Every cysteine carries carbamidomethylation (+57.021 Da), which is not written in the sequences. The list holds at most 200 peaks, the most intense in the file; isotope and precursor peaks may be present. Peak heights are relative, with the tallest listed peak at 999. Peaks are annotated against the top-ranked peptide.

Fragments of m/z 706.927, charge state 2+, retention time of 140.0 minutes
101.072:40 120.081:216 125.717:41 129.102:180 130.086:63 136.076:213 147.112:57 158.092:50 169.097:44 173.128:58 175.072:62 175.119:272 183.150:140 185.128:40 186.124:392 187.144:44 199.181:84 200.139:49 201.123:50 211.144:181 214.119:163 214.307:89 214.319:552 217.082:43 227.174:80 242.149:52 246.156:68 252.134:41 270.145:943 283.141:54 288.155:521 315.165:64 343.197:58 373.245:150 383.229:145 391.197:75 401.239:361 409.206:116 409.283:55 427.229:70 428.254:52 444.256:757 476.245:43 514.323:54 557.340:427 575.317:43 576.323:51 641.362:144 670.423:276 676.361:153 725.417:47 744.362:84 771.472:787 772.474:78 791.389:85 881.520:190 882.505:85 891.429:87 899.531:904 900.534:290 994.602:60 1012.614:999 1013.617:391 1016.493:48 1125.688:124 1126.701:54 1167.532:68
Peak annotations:
y1: 175.119
y2: 246.156
y4: 444.256
y5: 557.340
y6: 670.423
y7: 771.472
y8: 899.531
y9: 1012.614
y10: 1125.688
b2: 175.072
b3: 288.155
b4: 401.239
b5: 514.323
y1-NH3: 158.092
y4-NH3: 427.229
y8-H2O: 881.520
y8-NH3: 882.505
y9-H2O: 994.602
b3-H2O: 270.145
b4-H2O: 383.229
b7-H2O: 725.417
a4: 373.245
internal SL-CO: 173.128
internal LP-CO: 183.150
internal LI-CO: 199.181
internal SL: 201.123
internal LP: 211.144
internal LI: 227.174
internal LQ: 242.149
internal LQT: 343.197
Imm-Q: 101.072
y7+i: 772.474
y8+i: 900.534
y9+i: 1013.617
y10+i: 1126.701
Proposed peptides:
  SSLILQTLLPTAR - 99%
Mods: none | Elemental formula: C63H113N17O19 | Precursor neutral mass: 1411.839 Da

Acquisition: This sample is of Nautilia sp. PV-1 origin. Sample conditions: strain: PV-1; material: cells; genome: NZ_CP026530. The digest was prepared with trypsin. These spectra were measured on Q Exactive HF.